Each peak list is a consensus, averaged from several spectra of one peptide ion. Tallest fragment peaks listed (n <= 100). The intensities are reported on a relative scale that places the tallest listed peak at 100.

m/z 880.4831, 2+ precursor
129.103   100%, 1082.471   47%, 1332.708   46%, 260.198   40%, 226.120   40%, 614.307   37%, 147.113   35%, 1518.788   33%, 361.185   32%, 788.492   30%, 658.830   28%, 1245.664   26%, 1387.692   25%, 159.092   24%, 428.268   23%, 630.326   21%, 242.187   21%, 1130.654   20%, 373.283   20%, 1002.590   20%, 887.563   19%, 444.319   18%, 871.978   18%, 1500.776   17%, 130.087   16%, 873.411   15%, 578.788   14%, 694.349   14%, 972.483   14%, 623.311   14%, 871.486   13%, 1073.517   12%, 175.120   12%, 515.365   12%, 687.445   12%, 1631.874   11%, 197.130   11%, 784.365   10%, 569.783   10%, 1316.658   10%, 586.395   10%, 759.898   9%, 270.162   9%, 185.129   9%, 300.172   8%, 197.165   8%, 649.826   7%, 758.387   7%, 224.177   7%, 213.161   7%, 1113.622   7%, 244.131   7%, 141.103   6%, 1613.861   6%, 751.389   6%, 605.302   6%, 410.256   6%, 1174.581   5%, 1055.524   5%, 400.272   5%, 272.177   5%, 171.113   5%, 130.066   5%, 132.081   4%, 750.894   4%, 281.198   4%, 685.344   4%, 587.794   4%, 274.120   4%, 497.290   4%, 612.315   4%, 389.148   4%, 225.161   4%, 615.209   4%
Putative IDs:
1) KLWSDQDVTTAAALLK: 99%
PTMs: none
Formula: C79H130N20O25
Theoretical neutral mass: 1758.9516 Da
Bonds covered: 15 of 15
Order not shown by the fragments: none
Marked peaks:
* 129.10 = y1-H2O
* 1332.71 = y13
* 260.20 = y2
* 226.12 = internal TAA-H2O
* 614.31 = b11-H2O++
* 147.11 = y1
* 1518.79 = y14
* 788.49 = y8
* 658.83 = b12++
* 1245.66 = y12
* 1387.69 = b13
* 159.09 = Imm-W
* 428.27 = b3
* 630.33 = b5
* 242.19 = b2
* 1130.65 = y11
* 373.28 = y3
* 1002.59 = y10
* 887.56 = y9
* 444.32 = y4
* 871.98 = p-NH3++
* 1500.78 = b14
* 130.09 = y1-NH3
* 873.41 = b7
* 578.79 = b10-H2O++
* 694.35 = b13++
* 972.48 = b8
* 623.31 = b11++
* 871.49 = p-H2O++
* 687.45 = y7
* 1631.87 = y15
* 1316.66 = b12
* 586.40 = y6
* 759.90 = y14++
* 185.13 = internal AL
* 300.17 = internal LW
* 649.83 = b12-H2O++
* 758.39 = b6
* 224.18 = b2-H2O
* 1113.62 = y11-NH3
* 244.13 = internal TAA
* 1613.86 = b15
* 751.39 = y14-NH3++
* 410.26 = b3-H2O
* 1174.58 = b10
* 1055.52 = b9-H2O
* 400.27 = a3
* 272.18 = internal LW-CO
* 750.89 = b14++
* 685.34 = b13-H2O++
* 587.79 = b10++
* 274.12 = internal WS
* 497.29 = b4-H2O
* 612.32 = b5-H2O
* 389.15 = internal WSD
* 225.16 = b2-NH3

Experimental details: Origin (species): Escherichia coli. MS2 fragmentation method: HCD.